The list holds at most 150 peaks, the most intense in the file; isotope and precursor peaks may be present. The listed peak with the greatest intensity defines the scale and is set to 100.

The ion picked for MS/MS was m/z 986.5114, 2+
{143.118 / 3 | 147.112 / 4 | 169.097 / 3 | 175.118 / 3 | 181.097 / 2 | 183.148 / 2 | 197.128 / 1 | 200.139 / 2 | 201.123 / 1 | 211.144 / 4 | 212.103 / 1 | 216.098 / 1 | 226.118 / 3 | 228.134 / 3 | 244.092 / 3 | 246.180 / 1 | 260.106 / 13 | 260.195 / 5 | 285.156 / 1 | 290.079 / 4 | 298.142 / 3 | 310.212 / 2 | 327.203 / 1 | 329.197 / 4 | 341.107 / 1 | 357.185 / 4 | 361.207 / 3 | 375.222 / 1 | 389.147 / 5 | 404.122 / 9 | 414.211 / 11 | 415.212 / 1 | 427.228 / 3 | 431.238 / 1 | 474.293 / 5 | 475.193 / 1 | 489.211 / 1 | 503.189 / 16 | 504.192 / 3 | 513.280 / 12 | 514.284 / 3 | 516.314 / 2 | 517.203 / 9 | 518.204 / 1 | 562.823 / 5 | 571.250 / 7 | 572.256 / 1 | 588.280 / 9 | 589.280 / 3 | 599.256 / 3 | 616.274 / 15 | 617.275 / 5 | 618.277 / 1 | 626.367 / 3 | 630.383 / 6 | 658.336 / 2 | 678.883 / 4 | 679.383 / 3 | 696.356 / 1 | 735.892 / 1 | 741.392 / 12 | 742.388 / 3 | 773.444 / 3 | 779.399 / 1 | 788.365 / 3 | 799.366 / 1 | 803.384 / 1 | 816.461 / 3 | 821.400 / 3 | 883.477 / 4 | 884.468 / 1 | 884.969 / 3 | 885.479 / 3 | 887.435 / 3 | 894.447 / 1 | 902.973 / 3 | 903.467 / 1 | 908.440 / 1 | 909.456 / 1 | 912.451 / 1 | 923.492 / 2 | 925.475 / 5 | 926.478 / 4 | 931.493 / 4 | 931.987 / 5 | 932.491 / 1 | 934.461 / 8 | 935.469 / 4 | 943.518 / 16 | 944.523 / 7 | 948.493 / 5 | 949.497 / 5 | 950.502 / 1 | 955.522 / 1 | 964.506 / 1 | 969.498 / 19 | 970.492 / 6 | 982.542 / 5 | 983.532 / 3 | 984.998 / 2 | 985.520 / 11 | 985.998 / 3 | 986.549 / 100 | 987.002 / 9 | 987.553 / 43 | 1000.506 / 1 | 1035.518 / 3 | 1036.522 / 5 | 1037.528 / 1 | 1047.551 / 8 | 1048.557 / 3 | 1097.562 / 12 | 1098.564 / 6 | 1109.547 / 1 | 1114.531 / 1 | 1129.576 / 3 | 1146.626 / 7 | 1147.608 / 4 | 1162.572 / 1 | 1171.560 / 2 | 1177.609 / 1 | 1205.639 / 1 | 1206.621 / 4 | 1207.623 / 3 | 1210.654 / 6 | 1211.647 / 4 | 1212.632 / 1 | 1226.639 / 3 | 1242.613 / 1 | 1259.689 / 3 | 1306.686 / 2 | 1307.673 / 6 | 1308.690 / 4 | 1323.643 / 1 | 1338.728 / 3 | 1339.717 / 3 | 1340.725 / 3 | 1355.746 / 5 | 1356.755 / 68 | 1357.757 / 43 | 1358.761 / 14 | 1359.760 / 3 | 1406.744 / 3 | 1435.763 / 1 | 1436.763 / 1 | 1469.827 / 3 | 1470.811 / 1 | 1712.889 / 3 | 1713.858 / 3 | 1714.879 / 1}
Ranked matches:
* VC[Carbamidomethyl]ENIPIVLC[Carbamidomethyl]GN[Deamidated]KVDIK (0.99)
Mods: carbamidomethylation on C2, carbamidomethylation on C10 and deamidation on N12 | Elemental formula: C85H146N22O27S2 | Precursor error: -4.4 ppm | Cleavages seen: 12 of 16
Ion assignments:
147.11: y(1)
260.20: y(2)
375.22: y(3)
474.29: y(4)
934.46: y(8)
1047.55: y(9)
1146.63: y(10)
1259.69: y(11)
1356.76: y(12)
678.88: y(12)++
1469.83: y(13)
1712.89: y(15)
260.11: b(2)
389.15: b(3)
503.19: b(4)
616.27: b(5)
925.48: b(8)
1129.58: y(10)-NH3
1338.73: y(12)-H2O
1339.72: y(12)-NH3
599.26: b(5)-NH3
908.44: b(8)-NH3
475.19: a(4)
588.28: a(5)
310.21: PIV internal
404.12: C[Carbamidomethyl]EN internal
517.20: C[Carbamidomethyl]ENI internal
504.19: b(4) isotope
518.20: C[Carbamidomethyl]ENI internal isotope
589.28: a(5) isotope
617.28: b(5) isotope
618.28: b(5) 2nd isotope
679.38: y(12)++ isotope
926.48: b(8) isotope
935.47: y(8) isotope
1048.56: y(9) isotope
1340.73: y(12)-NH3 isotope
1357.76: y(12) isotope
1358.76: y(12) 2nd isotope
1359.76: y(12) 3rd isotope

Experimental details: Organism(s): Homo sapiens. The sample: strain: NB4; material: cells; medium: RPMI-1640; method: label-free nanoLC-MS/MS, Q Exactive, Top10 HCD. The protease here was trypsin. Ions fragmented via HCD.